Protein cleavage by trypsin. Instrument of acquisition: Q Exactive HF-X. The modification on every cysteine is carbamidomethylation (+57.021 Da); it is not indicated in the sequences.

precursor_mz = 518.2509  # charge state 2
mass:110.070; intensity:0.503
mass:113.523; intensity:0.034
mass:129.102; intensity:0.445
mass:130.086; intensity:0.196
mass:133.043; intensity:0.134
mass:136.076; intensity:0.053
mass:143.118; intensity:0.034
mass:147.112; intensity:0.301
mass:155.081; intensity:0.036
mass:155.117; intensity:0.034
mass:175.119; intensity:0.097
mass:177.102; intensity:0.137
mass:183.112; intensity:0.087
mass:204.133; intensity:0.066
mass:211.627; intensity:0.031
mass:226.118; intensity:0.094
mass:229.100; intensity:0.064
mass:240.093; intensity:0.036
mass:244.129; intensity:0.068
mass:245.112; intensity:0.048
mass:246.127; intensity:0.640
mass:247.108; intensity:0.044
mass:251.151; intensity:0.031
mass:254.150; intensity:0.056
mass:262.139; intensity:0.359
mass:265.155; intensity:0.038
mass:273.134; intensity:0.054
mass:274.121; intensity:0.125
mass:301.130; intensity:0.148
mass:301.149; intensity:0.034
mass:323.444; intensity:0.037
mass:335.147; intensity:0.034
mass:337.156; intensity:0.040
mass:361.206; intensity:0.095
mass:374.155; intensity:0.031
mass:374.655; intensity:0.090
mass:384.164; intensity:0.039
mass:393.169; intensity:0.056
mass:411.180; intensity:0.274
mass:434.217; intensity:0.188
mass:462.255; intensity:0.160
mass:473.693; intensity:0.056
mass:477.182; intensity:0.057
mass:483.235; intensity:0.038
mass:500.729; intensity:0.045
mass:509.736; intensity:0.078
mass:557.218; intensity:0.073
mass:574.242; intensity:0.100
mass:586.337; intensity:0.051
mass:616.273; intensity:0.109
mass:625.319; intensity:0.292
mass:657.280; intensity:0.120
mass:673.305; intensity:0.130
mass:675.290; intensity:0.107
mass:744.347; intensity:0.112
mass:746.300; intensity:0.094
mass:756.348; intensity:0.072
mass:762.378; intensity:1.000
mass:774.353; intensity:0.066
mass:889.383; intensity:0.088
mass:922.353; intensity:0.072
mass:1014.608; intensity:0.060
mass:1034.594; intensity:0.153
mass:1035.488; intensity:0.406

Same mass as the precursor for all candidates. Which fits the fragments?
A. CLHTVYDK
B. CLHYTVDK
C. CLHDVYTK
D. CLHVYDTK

B; CLHYTVDK.

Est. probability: 99%
Peak annotations: 147.112 -> y1; 262.139 -> y2; 361.206 -> y3; 462.255 -> y4; 625.319 -> y5; 762.378 -> y6; 274.121 -> b2; 411.180 -> b3; 574.242 -> b4; 675.290 -> b5; 774.353 -> b6; 889.383 -> b7; 129.102 -> y1-H2O; 130.086 -> y1-NH3; 244.129 -> y2-H2O; 245.112 -> y2-NH3; 393.169 -> b3-H2O; 657.280 -> b5-H2O; 756.348 -> b6-H2O; 133.043 -> a1; 246.127 -> a2; 509.736 -> precursor-NH3^2; 1035.488 -> precursor; 251.151 -> internal LH; 273.134 -> internal HY-CO; 301.130 -> internal HY; 110.070 -> immonium H; 136.076 -> immonium Y